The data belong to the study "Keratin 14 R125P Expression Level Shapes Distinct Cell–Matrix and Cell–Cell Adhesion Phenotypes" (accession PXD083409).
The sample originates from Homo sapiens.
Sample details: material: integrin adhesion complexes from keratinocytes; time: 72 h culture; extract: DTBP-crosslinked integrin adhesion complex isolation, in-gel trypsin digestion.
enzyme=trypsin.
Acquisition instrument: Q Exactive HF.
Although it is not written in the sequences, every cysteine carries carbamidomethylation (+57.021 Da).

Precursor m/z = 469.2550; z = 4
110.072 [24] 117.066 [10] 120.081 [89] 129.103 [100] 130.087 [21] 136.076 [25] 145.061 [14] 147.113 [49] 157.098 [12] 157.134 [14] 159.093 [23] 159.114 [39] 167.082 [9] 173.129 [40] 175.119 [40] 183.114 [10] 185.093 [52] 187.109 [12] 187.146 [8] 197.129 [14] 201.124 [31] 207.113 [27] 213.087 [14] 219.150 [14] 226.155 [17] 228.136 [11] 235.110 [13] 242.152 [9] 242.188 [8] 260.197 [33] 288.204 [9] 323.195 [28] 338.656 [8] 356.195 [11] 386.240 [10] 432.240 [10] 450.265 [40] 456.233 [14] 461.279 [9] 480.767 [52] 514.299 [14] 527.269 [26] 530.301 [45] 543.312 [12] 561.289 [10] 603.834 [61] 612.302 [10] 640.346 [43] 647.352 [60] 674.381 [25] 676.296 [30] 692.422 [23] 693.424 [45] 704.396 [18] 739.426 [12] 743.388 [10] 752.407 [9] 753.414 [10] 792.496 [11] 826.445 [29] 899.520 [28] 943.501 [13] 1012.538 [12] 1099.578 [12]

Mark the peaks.
129.10 -> y1-H2O; 130.09 -> y1-NH3; 147.11 -> y1; 242.19 -> b2; 260.20 -> y2; 338.66 -> b6^2; 432.24 -> y4; 450.27 -> y8^2; 543.31 -> y10^2; 561.29 -> y5; 612.30 -> b6-CH4SO; 674.38 -> y6; 676.30 -> b6; 899.52 -> y8

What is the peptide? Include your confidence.
IKGDM[+15.9949]DISVPKLEGDLK 99%

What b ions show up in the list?
b2 and b6.

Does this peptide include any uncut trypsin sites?
2 missed, following K2 and K11.

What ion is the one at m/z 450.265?
m/z 450.265 is assigned as y8^2, that is, the last 8 residues (PKLEGDLK), charge 2+.